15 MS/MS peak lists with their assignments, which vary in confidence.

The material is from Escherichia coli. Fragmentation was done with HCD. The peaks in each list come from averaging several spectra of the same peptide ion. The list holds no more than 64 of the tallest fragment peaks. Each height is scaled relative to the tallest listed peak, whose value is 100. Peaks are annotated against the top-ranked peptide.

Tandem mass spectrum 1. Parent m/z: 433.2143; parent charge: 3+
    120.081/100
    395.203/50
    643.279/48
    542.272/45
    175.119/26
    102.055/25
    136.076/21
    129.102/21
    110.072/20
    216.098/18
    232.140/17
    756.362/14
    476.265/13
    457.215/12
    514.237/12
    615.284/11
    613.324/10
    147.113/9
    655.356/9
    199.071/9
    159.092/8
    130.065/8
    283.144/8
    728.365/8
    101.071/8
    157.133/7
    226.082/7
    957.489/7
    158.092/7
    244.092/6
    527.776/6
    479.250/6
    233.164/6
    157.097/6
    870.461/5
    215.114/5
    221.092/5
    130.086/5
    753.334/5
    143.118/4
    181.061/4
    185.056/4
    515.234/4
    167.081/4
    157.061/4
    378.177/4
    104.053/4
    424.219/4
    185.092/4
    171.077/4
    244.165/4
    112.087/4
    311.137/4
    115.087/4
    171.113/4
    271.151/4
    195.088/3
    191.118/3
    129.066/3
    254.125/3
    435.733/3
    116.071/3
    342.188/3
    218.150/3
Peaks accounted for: 175.119 (y1), 232.140 (y2), 395.203 (y3), 542.272 (y4), 655.356 (y5), 271.151 (b2), 342.188 (b3), 457.215 (b4), 514.237 (b5), 643.279 (b6), 756.362 (b7), 158.092 (y1-NH3), 215.114 (y2-NH3), 378.177 (y3-NH3), 254.125 (b2-NH3), 615.284 (a6), 728.365 (a7), 221.092 (int. YG), 244.092 (int. AN[+0.9840]G), 283.144 (int. FY-CO), 311.137 (int. FY), 424.219 (int. LFY), 102.055 (imm(E)), 112.087 (imm(R-NH3)), 120.081 (imm(F)), 515.234 (b5 13C)
Matches:
1) NRAN[+0.9840]GELFYGR	99%
Backbone bonds with an ion: 9 of 10
Stretches of unproven order: N1-R2

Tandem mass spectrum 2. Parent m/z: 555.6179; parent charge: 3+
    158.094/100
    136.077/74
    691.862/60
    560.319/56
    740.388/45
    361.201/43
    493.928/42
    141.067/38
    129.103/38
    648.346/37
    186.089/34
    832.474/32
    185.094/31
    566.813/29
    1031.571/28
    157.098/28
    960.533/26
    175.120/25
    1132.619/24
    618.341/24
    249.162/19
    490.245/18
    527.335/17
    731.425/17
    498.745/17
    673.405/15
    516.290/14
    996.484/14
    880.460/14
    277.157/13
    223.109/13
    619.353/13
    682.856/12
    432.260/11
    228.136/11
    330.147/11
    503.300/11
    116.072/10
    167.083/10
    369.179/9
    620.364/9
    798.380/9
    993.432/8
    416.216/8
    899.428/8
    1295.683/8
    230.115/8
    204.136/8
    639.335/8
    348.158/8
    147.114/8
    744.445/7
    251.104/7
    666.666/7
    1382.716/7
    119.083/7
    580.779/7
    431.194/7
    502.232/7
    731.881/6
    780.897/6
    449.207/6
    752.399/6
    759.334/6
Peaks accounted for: 175.120 (y1), 361.201 (y2), 490.245 (y3), 618.341 (y4), 731.425 (y5), 832.474 (y6), 960.533 (y7), 1031.571 (y8), 516.290 (y8++), 1132.619 (y9), 566.813 (y9++), 1295.683 (y10), 648.346 (y10++), 1382.716 (y11), 691.862 (y11++), 740.388 (y12++), 493.928 (y12+++), 186.089 (b2), 639.335 (y10-H2O++), 682.856 (y11-H2O++), 731.881 (y12-NH3++), 158.094 (a2), 157.098 (int. PS-CO), 167.083 (int. PS-H2O), 185.094 (int. PS), 223.109 (int. SY-CO), 230.115 (int. QT), 251.104 (int. SY), 330.147 (int. PSY-H2O), 348.158 (int. PSY), 449.207 (int. PSYT), 136.077 (imm(Y)), 619.353 (y4 13C), 620.364 (y4 13C2)
Matches:
1) NAPSYTAQTLKEWR	99%
Backbone bonds with an ion: 12 of 13
Stretches of unproven order: N1-A2

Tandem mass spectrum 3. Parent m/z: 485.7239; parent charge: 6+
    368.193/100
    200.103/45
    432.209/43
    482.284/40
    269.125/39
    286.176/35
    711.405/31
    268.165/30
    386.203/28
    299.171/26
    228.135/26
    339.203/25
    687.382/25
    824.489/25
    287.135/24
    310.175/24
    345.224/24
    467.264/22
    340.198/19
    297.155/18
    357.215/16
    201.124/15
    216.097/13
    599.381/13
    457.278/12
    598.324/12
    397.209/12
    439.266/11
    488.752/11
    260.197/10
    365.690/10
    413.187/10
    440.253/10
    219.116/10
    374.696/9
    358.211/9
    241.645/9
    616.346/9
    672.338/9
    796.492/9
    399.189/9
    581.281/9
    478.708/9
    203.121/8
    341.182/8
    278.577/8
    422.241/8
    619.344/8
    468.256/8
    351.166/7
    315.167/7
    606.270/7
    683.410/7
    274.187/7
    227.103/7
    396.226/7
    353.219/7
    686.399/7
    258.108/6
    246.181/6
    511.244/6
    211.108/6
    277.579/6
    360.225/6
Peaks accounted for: 274.187 (y2), 345.224 (y3), 482.284 (y4), 241.645 (y4++), 619.344 (y5), 310.175 (y5++), 374.696 (y6++), 432.209 (y7++), 488.752 (y8++), 365.690 (y6-H2O++), 203.121 (a2)
Matches:
1) MVDFHGWM[+15.9949]MPLHYGSQIDEHHAVR	45%
2) MVDFHGWMM[+15.9949]PLHYGSQIDEHHAVR	40%
3) M[+15.9949]VDFHGWMMPLHYGSQIDEHHAVR	5%
Positional isomers that this scan does not fully resolve.

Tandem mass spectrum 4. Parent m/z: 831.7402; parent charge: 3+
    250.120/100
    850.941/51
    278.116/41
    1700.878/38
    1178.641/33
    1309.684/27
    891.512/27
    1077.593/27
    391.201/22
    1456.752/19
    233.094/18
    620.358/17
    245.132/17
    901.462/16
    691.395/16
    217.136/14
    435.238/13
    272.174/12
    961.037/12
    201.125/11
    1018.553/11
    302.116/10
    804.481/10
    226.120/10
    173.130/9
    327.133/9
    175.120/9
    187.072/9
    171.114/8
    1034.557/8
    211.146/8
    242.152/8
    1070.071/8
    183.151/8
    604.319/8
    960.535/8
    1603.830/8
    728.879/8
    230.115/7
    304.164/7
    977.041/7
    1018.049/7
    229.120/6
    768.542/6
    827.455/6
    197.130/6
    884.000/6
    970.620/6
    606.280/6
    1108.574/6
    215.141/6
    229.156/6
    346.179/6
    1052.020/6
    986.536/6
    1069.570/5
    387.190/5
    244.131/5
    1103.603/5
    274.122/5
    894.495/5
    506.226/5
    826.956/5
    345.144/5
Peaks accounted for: 175.120 (y1), 272.174 (y2), 435.238 (y3), 620.358 (y5), 691.395 (y6), 804.481 (y7), 891.512 (y8), 1077.593 (y9), 1178.641 (y10), 1309.684 (y11), 1456.752 (y12), 728.879 (y12++), 1603.830 (y13), 1700.878 (y14), 850.941 (y14++), 901.462 (y15++), 1052.020 (y17++), 278.116 (b2), 391.201 (b3), 506.226 (b4), 250.120 (a2), 173.130 (int. SL-CO), 201.125 (int. SL), 217.136 (int. PF-CO), 229.120 (int. ID), 233.094 (int. MT), 242.152 (int. LAG), 245.132 (int. PF), 274.122 (int. WS), 302.116 (int. DW), 346.179 (int. TPF)
Matches:
1) NYIDWTPFFMTWSLAGKYPR	99%
Backbone bonds with an ion: 17 of 19
Stretches of unproven order: N1-Y2, G16-K17

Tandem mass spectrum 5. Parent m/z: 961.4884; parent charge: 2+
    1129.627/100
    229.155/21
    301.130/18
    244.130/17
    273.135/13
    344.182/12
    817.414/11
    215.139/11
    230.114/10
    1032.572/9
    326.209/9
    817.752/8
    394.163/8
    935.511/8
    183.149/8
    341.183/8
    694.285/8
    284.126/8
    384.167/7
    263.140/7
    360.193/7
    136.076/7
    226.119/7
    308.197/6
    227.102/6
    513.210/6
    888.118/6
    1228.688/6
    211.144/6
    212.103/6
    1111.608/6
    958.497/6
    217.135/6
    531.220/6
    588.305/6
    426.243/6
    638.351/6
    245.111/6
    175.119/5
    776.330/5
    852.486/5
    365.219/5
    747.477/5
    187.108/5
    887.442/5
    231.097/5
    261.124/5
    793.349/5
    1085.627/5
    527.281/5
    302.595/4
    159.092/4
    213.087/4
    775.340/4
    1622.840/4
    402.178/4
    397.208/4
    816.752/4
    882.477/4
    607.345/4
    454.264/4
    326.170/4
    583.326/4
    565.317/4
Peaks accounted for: 1032.572 (y9), 1129.627 (y10), 565.317 (y10++), 1228.688 (y11), 301.130 (b2), 402.178 (b3), 531.220 (b4), 694.285 (b5), 793.349 (b6), 1111.608 (y10-H2O), 384.167 (b3-H2O), 513.210 (b4-H2O), 775.340 (b6-H2O), 776.330 (b6-NH3), 273.135 (a2), 213.087 (int. TE-H2O), 231.097 (int. TE), 263.140 (int. YV), 360.193 (int. YVP), 365.219 (int. PPGL), 394.163 (int. TEY), 607.345 (int. PPGLLE), 638.351 (int. PGLLEQ), 136.076 (imm(Y)), 159.092 (imm(W))
Matches:
1) NWTEYVPPGLLEQFTK	90%
Backbone bonds with an ion: 6 of 15
Stretches of unproven order: N1-W2, P8-K16

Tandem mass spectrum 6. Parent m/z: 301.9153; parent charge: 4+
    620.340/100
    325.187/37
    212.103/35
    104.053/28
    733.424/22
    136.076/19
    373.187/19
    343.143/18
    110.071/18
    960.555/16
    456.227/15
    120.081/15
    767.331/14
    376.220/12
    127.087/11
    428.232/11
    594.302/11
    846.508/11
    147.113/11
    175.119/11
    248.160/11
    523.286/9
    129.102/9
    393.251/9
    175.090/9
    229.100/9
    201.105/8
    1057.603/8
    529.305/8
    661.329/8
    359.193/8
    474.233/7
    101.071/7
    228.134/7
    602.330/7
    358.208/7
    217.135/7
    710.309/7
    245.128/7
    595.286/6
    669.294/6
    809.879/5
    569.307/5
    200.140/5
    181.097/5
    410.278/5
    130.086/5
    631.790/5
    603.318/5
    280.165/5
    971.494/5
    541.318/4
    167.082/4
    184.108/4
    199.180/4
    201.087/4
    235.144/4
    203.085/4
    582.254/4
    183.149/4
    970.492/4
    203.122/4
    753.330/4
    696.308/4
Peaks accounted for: 147.113 (y1), 248.160 (y2), 376.220 (y3), 523.286 (y4), 620.340 (y5), 733.424 (y6), 846.508 (y7), 960.555 (y8), 1057.603 (y9), 529.305 (y9++), 129.102 (y1-H2O), 130.086 (y1-NH3), 358.208 (y3-H2O), 359.193 (y3-NH3), 602.330 (y5-H2O), 603.318 (y5-NH3), 181.097 (b2-CH4SO), 184.108 (int. PN-CO), 200.140 (int. NL-CO), 212.103 (int. PN), 217.135 (int. PF-CO), 228.134 (int. NL), 245.128 (int. PF), 325.187 (int. PNL), 373.187 (int. PFQ), 474.233 (int. PFQT), 101.071 (imm(Q)), 104.053 (imm(M)), 120.081 (imm(F))
Matches:
1) M[+15.9949]PNLLPFQTK	99%
Backbone bonds with an ion: 9 of 9
Stretches of unproven order: none

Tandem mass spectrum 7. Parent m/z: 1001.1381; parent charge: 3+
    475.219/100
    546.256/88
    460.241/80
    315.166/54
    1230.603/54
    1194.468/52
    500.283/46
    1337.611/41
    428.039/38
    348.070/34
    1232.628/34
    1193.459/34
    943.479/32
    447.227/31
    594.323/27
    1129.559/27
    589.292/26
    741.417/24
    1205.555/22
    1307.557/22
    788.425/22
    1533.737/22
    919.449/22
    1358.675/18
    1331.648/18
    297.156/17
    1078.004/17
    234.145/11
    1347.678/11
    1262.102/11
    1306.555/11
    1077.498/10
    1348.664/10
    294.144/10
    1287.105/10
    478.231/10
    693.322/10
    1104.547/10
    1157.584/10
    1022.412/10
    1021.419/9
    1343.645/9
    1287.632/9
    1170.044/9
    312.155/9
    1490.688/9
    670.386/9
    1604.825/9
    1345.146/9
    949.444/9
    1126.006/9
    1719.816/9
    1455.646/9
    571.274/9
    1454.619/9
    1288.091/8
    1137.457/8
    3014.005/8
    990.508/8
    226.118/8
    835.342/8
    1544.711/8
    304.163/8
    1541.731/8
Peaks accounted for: 304.163 (y2), 788.425 (y7), 919.449 (y8), 460.241 (y8++), 990.508 (y9), 1104.547 (y10), 1232.628 (y11), 1347.678 (y12), 1533.737 (y13), 1604.825 (y14), 1719.816 (y15), 1077.498 (y19++), 315.166 (b3), 478.231 (b4), 949.444 (b17++), 571.274 (y5-NH3), 1126.006 (y20-H2O++), 297.156 (b3-H2O), 1078.004 (y19++ 13C), 1348.664 (y12 13C)
Matches:
1) NSLYLAAN[+0.9840]GYDVDAWDKNAMSIANVER	99%
Backbone bonds with an ion: 13 of 26
Stretches of unproven order: N1-L3, L5-N8, G9-V12, S21-V25, E26-R27

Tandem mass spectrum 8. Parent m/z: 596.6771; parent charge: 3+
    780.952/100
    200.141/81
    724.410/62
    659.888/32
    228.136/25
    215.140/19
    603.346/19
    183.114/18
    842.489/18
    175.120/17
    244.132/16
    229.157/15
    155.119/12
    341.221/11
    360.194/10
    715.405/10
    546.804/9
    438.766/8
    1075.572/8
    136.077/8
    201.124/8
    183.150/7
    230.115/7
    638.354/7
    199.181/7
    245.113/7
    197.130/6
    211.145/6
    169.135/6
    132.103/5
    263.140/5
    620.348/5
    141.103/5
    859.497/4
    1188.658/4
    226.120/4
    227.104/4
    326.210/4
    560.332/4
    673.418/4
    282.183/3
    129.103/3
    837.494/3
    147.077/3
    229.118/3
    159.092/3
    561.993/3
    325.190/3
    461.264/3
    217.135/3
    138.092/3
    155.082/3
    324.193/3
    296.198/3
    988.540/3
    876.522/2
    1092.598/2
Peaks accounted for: 175.120 (y1), 876.522 (y6), 438.766 (y6++), 1092.598 (y8), 546.804 (y8++), 603.346 (y9++), 659.888 (y10++), 724.410 (y11++), 780.952 (y12++), 837.494 (y13++), 228.136 (b2), 341.221 (b3), 461.264 (y3-NH3), 560.332 (y4-NH3), 673.418 (y5-NH3), 859.497 (y6-NH3), 988.540 (y7-NH3), 1075.572 (y8-NH3), 1188.658 (y9-NH3), 715.405 (y11-H2O++), 324.193 (b3-NH3), 200.141 (a2), 183.114 (int. LS-H2O), 201.124 (int. LS), 159.092 (imm(W))
Matches:
1) NLLEILSEWLVFRR	99%
Backbone bonds with an ion: 8 of 13
Stretches of unproven order: S7-E8, W9-R13

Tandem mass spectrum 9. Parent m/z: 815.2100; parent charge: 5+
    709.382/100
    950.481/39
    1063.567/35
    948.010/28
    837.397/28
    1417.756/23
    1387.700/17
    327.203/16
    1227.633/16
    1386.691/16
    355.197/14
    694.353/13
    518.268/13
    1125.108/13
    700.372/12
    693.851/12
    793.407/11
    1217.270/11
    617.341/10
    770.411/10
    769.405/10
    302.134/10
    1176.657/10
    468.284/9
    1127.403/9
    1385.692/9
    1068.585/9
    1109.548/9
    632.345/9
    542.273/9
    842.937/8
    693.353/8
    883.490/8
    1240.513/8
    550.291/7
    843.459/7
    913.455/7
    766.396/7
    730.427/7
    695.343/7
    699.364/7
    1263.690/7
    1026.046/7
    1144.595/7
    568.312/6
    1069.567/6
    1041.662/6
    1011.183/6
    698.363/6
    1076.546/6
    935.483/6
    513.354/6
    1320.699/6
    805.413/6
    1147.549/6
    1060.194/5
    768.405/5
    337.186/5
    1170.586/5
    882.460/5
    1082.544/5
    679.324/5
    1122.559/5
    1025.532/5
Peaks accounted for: 694.353 (y6), 1387.700 (y12), 1025.532 (y18++), 1144.595 (y20++), 1011.183 (y27+++), 1060.194 (y28+++), 1217.270 (y33+++), 1026.046 (y18++ 13C)
Matches:
1) N[+0.9840]GHIPGAVFFDIEALSDHTSPLPHMLPRPETFAVAMR	60%
2) another sequence or form	40%

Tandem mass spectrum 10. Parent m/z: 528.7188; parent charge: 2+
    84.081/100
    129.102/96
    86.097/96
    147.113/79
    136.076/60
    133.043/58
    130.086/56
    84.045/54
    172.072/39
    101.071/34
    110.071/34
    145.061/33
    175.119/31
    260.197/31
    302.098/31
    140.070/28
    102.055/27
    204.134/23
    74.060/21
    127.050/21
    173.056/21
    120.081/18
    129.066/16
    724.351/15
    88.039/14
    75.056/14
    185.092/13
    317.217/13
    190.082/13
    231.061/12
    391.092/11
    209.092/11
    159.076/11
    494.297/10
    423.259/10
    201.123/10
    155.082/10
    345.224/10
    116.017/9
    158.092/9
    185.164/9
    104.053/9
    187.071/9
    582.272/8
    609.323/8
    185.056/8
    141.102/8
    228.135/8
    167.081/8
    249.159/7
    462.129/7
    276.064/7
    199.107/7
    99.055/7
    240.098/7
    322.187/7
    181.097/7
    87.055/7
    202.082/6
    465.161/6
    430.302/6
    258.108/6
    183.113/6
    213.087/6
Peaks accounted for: 147.113 (y1), 260.197 (y2), 423.259 (y3), 494.297 (y4), 609.323 (y5), 724.351 (y6), 173.056 (b2), 129.102 (y1-H2O), 130.086 (y1-NH3), 88.039 (a1), 145.061 (a2), 302.098 (int. DDA), 391.092 (int. C[+57.0215]DD), 462.129 (int. C[+57.0215]DDA), 465.161 (int. DDAY), 84.081 (imm(K-NH3)), 86.097 (imm(L/I)), 133.043 (imm(C(cam))), 136.076 (imm(Y))
Matches:
1) N[+0.9840]GC[+57.0215]DDAYLK	99%
Backbone bonds with an ion: 7 of 8
Stretches of unproven order: N1-G2

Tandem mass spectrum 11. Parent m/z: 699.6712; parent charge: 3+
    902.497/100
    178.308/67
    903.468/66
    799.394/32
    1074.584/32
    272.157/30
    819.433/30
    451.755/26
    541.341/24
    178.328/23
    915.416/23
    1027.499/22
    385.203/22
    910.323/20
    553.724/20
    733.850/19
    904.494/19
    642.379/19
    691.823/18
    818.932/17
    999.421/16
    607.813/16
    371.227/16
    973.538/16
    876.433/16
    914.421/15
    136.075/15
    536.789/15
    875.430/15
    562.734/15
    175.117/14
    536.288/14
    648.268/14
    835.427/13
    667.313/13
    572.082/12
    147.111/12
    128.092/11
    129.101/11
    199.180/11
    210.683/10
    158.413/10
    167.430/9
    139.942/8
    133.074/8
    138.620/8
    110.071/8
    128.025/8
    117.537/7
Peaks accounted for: 175.117 (y1), 541.341 (y5), 642.379 (y6), 902.497 (y8), 451.755 (y8++), 973.538 (y9), 1074.584 (y10), 648.268 (b6), 910.323 (b8), 136.075 (imm(Y))
Matches:
1) M[+15.9949]SNLDAM[+15.9949]DITAPYTPGVLR	90%
Backbone bonds with an ion: 8 of 18
Stretches of unproven order: M1-A6, M7-D8, P12-Y13, P15-L18

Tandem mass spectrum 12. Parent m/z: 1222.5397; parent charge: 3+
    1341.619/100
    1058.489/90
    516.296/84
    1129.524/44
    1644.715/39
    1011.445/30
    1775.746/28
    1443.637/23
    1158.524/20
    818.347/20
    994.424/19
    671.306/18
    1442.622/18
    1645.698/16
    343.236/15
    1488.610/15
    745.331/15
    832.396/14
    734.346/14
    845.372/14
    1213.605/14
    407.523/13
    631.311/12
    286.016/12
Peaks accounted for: 516.296 (y4), 631.311 (y5), 832.396 (y7), 1058.489 (y9), 1129.524 (y10), 1341.619 (y12), 671.306 (y12++), 1442.622 (y13), 1644.715 (y15), 1775.746 (y16), 1011.445 (b9), 1158.524 (b10), 1488.610 (b13), 994.424 (b9-NH3), 1443.637 (y13 13C), 1645.698 (y15 13C)
Matches:
1) NPDYTGTYVFTNDFAALMSDTPDAPESNDPLMR	90%
Backbone bonds with an ion: 12 of 32
Stretches of unproven order: N1-V9, T11-D13, F14-L17, S19-D20, P22-D23, P25-E26, S27-N28, P30-R33

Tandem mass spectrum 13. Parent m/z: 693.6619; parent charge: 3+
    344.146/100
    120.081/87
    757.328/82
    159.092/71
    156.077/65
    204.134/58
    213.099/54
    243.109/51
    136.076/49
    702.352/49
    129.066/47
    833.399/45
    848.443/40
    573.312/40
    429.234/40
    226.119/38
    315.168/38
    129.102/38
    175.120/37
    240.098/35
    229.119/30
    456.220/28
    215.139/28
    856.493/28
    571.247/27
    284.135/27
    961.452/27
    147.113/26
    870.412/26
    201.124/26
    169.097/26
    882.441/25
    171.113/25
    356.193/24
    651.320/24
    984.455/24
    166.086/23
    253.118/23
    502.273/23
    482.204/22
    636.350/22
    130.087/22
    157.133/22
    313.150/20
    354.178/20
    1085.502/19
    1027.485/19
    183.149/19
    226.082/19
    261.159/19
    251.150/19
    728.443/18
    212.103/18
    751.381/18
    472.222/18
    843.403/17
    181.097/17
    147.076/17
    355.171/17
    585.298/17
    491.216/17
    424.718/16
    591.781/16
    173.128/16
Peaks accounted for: 175.120 (y1), 502.273 (y4), 573.312 (y5), 702.352 (y6), 833.399 (y7), 961.452 (y8), 243.109 (b2), 356.193 (b3), 472.222 (y8-H2O++), 226.082 (b2-NH3), 354.178 (int. PQQ), 120.081 (imm(F))
Matches:
1) NQIQFFDPQQMEAAQQR	99%
Backbone bonds with an ion: 8 of 16
Stretches of unproven order: N1-Q2, Q4-Q9, A14-Q16

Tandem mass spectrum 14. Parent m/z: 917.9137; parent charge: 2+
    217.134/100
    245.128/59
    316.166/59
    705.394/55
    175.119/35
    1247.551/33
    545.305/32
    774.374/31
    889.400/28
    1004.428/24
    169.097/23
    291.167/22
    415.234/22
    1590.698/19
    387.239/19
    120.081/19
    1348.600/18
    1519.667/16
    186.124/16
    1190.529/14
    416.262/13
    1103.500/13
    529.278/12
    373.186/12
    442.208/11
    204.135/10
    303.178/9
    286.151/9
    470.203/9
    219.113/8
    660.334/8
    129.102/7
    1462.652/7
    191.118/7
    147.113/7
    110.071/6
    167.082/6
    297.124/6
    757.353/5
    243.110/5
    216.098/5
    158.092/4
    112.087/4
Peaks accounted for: 175.119 (y1), 303.178 (y2), 416.262 (y3), 545.305 (y4), 660.334 (y5), 774.374 (y6), 889.400 (y7), 1004.428 (y8), 1103.500 (y9), 1190.529 (y10), 1247.551 (y11), 1348.600 (y12), 1462.652 (y13), 1519.667 (y14), 1590.698 (y15), 245.128 (b2), 316.166 (b3), 373.186 (b4), 158.092 (y1-NH3), 286.151 (y2-NH3), 757.353 (y6-NH3), 470.203 (b5-NH3), 217.134 (a2), 191.118 (int. FA-CO), 216.098 (int. NT), 219.113 (int. FA), 243.110 (int. AGN), 112.087 (imm(R-NH3)), 120.081 (imm(F))
Matches:
1) PFAGNTGSVDDNDEIQR	99%
Backbone bonds with an ion: 15 of 16
Stretches of unproven order: P1-F2

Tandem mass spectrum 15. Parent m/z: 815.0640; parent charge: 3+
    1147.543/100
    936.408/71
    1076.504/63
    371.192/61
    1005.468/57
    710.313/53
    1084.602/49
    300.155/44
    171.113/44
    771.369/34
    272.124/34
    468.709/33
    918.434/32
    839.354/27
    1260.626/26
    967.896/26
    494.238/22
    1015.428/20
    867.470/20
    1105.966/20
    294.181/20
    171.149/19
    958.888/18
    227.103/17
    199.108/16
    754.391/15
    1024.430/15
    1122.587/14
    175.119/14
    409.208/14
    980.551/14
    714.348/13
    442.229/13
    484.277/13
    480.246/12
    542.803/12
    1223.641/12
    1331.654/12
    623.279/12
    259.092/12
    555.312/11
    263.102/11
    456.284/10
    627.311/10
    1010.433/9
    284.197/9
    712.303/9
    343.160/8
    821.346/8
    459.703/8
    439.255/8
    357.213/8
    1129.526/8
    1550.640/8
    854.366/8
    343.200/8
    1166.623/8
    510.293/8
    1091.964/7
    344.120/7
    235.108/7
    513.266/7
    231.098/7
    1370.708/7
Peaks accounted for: 294.181 (y2), 409.208 (y3), 480.246 (y4), 627.311 (y5), 714.348 (y6), 771.369 (y7), 918.434 (y8), 1005.468 (y9), 1076.504 (y10), 1147.543 (y11), 1260.626 (y12), 1331.654 (y13), 1129.526 (y11-H2O), 272.124 (int. AEA), 300.155 (int. VAE), 343.200 (int. IAAS), 371.192 (int. VAEA)
Matches:
1) N[+0.9840]AGGEPTGKVAEAIAASFGSFADFK	99%
Backbone bonds with an ion: 12 of 24
Stretches of unproven order: N1-E12, F24-K25